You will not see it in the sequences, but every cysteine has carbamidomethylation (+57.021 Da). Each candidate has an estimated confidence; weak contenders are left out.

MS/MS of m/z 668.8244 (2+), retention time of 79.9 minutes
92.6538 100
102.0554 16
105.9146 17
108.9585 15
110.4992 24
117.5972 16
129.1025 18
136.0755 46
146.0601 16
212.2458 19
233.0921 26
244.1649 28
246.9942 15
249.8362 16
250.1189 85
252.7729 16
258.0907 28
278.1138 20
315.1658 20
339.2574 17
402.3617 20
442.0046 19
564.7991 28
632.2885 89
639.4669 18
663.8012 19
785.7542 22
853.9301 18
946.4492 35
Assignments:
ion	m/z
y2 +PK	244.16
y5 +PCM	632.29
y8 +NSL	946.45
b2 +NY	278.11
y1-H2O	129.10
a2	250.12
internal-INS	315.17
immonium Y	136.08
Plausible peptides:
1. NYINSLPCMPK [fairly high, 90%]
Modifications: only the fixed ones; Formula: C58H93N15O17S2; Calculated mass: 1335.6315 Da; Backbone bonds with an ion: 4 of 10; Source protein: mitogen-activated protein kinase (mapk14b, A0A671WDW0); Taxon: Sparus aurata; Residues the ladder does not order: N1-Y2, N4-L6, P7-M9, P10-K11

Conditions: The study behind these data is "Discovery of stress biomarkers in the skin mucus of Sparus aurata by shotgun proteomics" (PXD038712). The sample was taken from Sparus aurata. Recorded for this sample: material: skin mucus; treatment: hypoxia. Proteins were proteolysed with trypsin. Instrument: Q Exactive.